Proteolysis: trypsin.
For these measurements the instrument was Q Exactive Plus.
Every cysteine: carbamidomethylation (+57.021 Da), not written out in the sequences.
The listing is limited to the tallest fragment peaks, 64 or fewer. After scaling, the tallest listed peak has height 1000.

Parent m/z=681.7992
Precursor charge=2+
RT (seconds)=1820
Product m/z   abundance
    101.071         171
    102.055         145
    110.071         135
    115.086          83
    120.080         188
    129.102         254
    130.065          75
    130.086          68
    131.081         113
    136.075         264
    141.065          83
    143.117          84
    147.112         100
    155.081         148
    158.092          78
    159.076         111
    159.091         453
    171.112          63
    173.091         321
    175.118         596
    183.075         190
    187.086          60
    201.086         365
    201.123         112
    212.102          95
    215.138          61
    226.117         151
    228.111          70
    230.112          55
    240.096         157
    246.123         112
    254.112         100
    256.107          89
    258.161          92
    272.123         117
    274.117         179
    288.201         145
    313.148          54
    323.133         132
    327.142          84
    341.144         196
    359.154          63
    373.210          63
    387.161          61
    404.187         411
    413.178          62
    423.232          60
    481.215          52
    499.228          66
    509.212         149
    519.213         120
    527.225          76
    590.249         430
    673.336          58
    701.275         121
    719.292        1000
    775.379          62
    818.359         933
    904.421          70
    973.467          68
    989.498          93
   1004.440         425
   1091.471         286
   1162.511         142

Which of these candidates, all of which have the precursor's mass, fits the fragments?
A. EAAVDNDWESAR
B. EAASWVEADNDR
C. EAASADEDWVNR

Answer: B, EAASWVEADNDR. b and y ions that find a matching peak: 5 for A, 12 for B and 7 for C.

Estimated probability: 0.99
Peak identities: 102.055: a(1), 131.081: int AS-CO, 141.065: int AS-H2O, 158.092: y(1)-NH3, 159.076: int AS, 159.091: imm W, 173.091: a(2), 175.118: y(1), 183.075: b(2)-H2O, 201.086: b(2), 212.102: int AAS-H2O, 230.112: int AAS, 246.123: int SW-CO, 254.112: b(3)-H2O, 256.107: int SW-H2O, 272.123: b(3), 274.117: int SW, 341.144: b(4)-H2O, 359.154: b(4), 387.161: y(3)-NH3, 404.187: y(3), 519.213: y(4), 527.225: b(5)-H2O, 590.249: y(5), 701.275: y(6)-H2O, 719.292: y(6), 818.359: y(7), 1004.440: y(8), 1091.471: y(9), 1162.511: y(10)